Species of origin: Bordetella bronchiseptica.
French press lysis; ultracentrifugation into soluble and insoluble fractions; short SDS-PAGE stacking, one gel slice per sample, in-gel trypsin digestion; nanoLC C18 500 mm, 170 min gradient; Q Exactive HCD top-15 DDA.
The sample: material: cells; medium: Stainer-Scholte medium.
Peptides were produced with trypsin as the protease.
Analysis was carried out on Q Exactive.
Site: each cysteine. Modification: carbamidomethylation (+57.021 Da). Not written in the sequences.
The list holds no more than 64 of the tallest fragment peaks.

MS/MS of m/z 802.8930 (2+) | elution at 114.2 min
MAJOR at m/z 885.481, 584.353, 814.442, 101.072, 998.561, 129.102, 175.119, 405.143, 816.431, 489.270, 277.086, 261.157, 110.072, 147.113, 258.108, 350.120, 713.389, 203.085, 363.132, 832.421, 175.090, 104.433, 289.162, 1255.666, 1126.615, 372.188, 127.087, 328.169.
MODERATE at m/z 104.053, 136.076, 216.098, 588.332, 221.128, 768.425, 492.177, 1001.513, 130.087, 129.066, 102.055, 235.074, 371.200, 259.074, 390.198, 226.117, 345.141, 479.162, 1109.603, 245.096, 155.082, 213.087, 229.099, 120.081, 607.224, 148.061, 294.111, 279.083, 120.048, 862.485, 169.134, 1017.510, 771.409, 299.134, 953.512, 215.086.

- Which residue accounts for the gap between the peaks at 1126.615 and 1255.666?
  The difference is 129.051, which corresponds to glutamate (E), residue mass 129.043.

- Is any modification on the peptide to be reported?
  Yes. To be listed: oxidation on M3.

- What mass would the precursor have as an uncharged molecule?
  1603.771 Da, found by subtracting 1.00728 from the m/z and multiplying the difference by 2.

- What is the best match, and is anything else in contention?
  AMM(ox)EQLATEPVVNR
Probability: 0.98
Other candidates: nothing close

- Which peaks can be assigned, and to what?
  175.119 y1+ | 289.162 y2+ | 584.353 y5+ | 713.389 y6+ | 814.442 y7+ | 885.481 y8+ | 998.561 y9+ | 1126.615 y10+ | 1255.666 y11+ | 203.085 b2+ | 350.120 b3+ | 479.162 b4+ | 607.224 b5+ | 371.200 y3-NH3+ | 1109.603 y10-NH3+ | 175.090 a2+ | 405.143 int(M(ox)EQ) | 101.072 imm. Q | 102.055 imm. E | 104.053 imm. M
Likely interfering peptide: M(ox)SQELGQPMVVENK/2 at m/z 803.38, with 147.113 y1+ | 235.074 b2+ | 261.157 y2+ | 363.132 b3+ | 390.198 y3+ | 489.270 y4+ | 492.177 b4+ | 588.332 y5+ | 816.431 y7+ | 1001.513 y9+